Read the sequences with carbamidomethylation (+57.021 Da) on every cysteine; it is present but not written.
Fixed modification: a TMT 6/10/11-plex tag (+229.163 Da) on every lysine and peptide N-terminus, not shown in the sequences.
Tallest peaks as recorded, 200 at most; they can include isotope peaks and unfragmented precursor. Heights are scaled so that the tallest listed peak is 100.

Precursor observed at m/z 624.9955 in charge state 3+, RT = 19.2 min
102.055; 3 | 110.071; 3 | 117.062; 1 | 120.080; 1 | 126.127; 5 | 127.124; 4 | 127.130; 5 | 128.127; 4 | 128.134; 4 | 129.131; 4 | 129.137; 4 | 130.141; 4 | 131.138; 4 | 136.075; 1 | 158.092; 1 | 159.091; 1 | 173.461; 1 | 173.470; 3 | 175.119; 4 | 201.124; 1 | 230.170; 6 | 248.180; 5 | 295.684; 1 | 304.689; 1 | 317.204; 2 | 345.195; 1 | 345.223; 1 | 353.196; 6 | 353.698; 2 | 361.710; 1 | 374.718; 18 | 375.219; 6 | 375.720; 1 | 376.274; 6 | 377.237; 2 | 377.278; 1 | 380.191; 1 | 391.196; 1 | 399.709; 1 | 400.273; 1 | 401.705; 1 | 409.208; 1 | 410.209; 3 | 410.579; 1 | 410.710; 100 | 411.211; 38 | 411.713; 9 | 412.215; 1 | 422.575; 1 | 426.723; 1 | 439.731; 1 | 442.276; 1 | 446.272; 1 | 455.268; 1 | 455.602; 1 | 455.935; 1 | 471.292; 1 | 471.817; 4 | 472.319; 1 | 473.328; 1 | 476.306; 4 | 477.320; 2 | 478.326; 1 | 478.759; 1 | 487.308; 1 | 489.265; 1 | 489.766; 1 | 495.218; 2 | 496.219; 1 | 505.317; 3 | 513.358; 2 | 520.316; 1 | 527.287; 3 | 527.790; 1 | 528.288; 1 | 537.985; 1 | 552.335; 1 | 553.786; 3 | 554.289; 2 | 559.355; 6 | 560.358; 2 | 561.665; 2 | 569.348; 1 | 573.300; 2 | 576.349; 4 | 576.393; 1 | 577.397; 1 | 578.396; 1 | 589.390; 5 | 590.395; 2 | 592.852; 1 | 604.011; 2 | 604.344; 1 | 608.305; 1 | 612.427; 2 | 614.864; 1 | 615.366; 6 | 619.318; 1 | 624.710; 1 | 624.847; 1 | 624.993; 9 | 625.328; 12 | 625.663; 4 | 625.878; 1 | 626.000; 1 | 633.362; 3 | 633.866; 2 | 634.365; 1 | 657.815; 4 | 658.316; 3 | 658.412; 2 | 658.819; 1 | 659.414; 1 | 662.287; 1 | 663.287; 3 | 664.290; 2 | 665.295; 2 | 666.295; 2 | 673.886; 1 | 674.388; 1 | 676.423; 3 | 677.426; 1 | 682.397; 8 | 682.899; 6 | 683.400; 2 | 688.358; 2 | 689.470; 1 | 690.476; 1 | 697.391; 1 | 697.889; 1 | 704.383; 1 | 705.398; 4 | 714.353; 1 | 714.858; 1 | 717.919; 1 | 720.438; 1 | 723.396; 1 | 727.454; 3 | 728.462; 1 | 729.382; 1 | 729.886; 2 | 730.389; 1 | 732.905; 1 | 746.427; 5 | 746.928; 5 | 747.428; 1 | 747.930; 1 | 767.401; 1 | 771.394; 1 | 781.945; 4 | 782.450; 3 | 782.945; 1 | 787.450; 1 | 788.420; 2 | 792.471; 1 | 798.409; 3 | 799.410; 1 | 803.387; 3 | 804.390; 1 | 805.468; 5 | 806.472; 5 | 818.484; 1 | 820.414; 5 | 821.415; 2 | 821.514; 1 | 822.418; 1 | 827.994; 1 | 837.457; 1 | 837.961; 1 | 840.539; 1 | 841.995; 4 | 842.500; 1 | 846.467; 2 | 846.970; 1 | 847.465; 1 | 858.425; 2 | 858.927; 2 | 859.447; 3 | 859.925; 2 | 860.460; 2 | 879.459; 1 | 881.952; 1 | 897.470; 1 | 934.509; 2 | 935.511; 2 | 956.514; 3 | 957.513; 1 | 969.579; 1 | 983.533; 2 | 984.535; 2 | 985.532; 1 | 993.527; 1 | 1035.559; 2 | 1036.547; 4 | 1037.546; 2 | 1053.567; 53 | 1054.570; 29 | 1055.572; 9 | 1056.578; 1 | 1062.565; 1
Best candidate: FGRDDPPANDILSAR
Assignment confidence: 99%
Alternative assignments: none
PTMs: only the fixed ones; Chemical formula: C78[13C]4H130N23[15N]O26; Calculated mass: 1871.9693 Da; Error: -2.5 ppm; Explained intensity: 59%; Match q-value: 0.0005; From protein: Zn(2)-C6 fungal-type domain-containing protein (CTHT_0050850, G0SD53); Position in protein: 868-882
Peak identities: 120.080 [Imm-F], 126.127 [reporter ion], 127.124 [reporter ion], 127.130 [reporter ion], 128.127 [reporter ion], 128.134 [reporter ion], 129.131 [reporter ion], 129.137 [reporter ion], 130.141 [reporter ion], 131.138 [reporter ion], 158.092 [y1-NH3], 175.119 [y1], 201.124 [int(LS)], 230.170 [cleaved tag], 295.684 [b3(2+)], 353.196 [b4(2+)], 353.698 [b4(2+)+i], 377.237 [b1], 380.191 [int(PPAN)], 401.705 [b5-H2O(2+)], 410.710 [b5(2+)], 411.211 [b5(2+)+i], 411.713 [b5(2+)+2i], 412.215 [b5(2+)+3i], 446.272 [y4], 478.759 [y9(2+)], 495.218 [int(PPAND)], 496.219 [int(PPAND)+i], 527.287 [y10(2+)], 527.790 [y10(2+)+i], 528.288 [y10(2+)+2i], 559.355 [y5], 560.358 [y5+i], 608.305 [int(PPANDI)], 619.318 [p-NH3(3+)], 624.993 [p(3+)], 625.328 [p(3+)+i], 625.663 [p(3+)+2i], 626.000 [p(3+)+3i], 657.815 [b10(2+)], 658.316 [b10(2+)+i], 658.819 [b10(2+)+2i], 674.388 [y6], 688.358 [b4-NH3], 714.353 [b11(2+)], 714.858 [b11(2+)+i], 771.394 [y7-NH3], 788.420 [y7], 803.387 [b5-NH3], 804.390 [b5-NH3+i], 820.414 [b5], 821.415 [b5+i], 822.418 [b5+2i], 956.514 [y9], 957.513 [y9+i], 1035.559 [y10-H2O], 1036.547 [y10-NH3], 1037.546 [y10-NH3+i], 1053.567 [y10], 1054.570 [y10+i], 1055.572 [y10+2i], 1056.578 [y10+3i]

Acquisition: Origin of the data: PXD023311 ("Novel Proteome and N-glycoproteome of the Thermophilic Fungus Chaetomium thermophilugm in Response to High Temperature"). Species sampled: Thermochaetoides thermophila. The proteins had been digested by trypsin. The mass spectrometer used was Q Exactive Plus, with HCD as the fragmentation method.